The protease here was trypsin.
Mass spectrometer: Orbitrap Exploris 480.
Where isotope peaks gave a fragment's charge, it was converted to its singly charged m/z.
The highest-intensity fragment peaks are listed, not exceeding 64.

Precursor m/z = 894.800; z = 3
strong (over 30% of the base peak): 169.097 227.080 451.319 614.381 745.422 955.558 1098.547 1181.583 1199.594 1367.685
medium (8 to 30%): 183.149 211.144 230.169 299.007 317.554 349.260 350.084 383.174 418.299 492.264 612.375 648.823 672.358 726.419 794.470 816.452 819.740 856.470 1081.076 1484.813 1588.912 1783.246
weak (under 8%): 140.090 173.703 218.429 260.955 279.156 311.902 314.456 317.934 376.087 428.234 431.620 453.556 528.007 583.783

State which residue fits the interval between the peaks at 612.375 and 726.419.
The gap equals 114.044 and corresponds to asparagine (N), which has a residue mass of 114.043.

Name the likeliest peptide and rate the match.
  [+304.2071]-LGHNEQDTPAMTQPLMYK[+304.2071] (prob. 99%)

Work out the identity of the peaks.
internal PA: 169.097
internal PL-CO: 183.149
internal PL: 211.144
b1+: 418.299
b5++: 428.234
y1+: 451.319
b6++: 492.264
b3+: 612.375
y2+: 614.381
b9++: 648.823
b4+: 726.419
y3+: 745.422
y5+: 955.558
b7+: 1098.547
b8-H2O+: 1181.583
b8+: 1199.594
b10+: 1367.685

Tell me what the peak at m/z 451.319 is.
m/z 451.319 corresponds to y1+, i.e. the last residue (K), charge 1+.

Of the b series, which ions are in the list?
b1, b3, b4, b5, b6, b7, b8, b9 and b10.

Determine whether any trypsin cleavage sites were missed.
None were missed.

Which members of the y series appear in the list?
y1, y2, y3 and y5.